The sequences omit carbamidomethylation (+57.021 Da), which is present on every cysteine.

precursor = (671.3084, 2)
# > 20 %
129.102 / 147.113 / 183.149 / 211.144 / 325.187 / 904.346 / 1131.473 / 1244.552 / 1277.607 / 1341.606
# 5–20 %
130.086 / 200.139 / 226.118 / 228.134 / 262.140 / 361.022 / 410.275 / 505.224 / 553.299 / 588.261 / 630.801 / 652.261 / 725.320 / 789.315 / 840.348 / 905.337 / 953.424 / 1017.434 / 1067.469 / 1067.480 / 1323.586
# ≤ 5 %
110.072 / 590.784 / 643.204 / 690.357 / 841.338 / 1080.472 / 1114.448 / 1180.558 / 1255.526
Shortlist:
#1 PLNIDHM(+15.99)NEDK	confident, 99%
Modifications: oxidation on M7
Molecular formula: C55H88N16O21S
Calculated monoisotopic mass: 1340.6031 Da
Error: -0.6 ppm
Explained intensity: 82%
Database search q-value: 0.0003
Observed mass: 1340.602 Da
Residues whose order the peaks leave open: N8-E9
Peak annotations: [(110.072, "Imm-H"), (129.102, "y1-H2O"), (130.086, "y1-NH3"), (147.113, "y1"), (183.149, "a2"), (200.139, "internal-LN-CO"), (211.144, "b2"), (228.134, "internal-LN"), (262.140, "y2"), (325.187, "b3"), (505.224, "y4"), (553.299, "b5"), (588.261, "y5-CH4SO"), (652.261, "y5"), (690.357, "b6"), (725.320, "y6-CH4SO"), (789.315, "y6"), (840.348, "y7-CH4SO"), (904.346, "y7"), (1017.434, "y8"), (1067.480, "y9-CH4SO"), (1080.472, "b9"), (1114.448, "y9-NH3"), (1131.473, "y9"), (1180.558, "y10-CH4SO"), (1244.552, "y10"), (1341.606, "parent")]

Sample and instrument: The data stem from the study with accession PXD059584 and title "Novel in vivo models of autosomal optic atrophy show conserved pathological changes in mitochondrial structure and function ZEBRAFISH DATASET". The sample analysed here came from Danio rerio. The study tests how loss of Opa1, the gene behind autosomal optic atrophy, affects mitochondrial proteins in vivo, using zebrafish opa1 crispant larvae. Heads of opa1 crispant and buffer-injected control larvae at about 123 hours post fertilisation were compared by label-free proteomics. The sample: material: larval heads. The sample was digested using trypsin. Spectra from Q Exactive. Fragment peaks have been charge-reduced to 1+ wherever their charge could be determined.